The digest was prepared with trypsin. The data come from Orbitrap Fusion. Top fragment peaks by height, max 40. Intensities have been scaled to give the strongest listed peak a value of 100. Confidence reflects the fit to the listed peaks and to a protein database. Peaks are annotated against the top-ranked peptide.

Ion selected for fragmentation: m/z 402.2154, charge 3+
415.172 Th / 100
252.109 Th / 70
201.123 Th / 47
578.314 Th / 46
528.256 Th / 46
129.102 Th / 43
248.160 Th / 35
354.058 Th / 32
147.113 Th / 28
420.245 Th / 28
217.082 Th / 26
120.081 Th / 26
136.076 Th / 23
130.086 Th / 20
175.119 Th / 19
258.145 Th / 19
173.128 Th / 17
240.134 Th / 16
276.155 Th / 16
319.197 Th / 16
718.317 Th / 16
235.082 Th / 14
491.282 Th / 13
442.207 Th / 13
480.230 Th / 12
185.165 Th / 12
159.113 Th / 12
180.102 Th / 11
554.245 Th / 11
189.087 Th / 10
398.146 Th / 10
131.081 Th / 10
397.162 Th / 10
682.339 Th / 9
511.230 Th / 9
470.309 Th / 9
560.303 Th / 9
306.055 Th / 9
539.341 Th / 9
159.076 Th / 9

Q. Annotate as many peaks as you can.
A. 415.172 b3 | 252.109 b2 | 578.314 y6 | 528.256 b4 | 129.102 y1-H2O | 248.160 y2 | 147.113 y1 | 420.245 y4 | 136.076 imm. Y | 130.086 y1-NH3 | 258.145 int. VSA | 240.134 int. VSA-H2O | 319.197 y3 | 235.082 b2-NH3 | 491.282 y5 | 398.146 b3-NH3 | 131.081 int. SA-CO | 397.162 b3-H2O | 511.230 b4-NH3 | 560.303 y6-H2O | 159.076 int. SA

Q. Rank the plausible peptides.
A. NHYLVSATATK, probability 99%

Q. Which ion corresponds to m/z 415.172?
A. That's b3 at m/z 415.172, in other words the first 3 residues (NHY), charge 1+.

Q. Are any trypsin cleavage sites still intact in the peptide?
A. Missed sites: 0.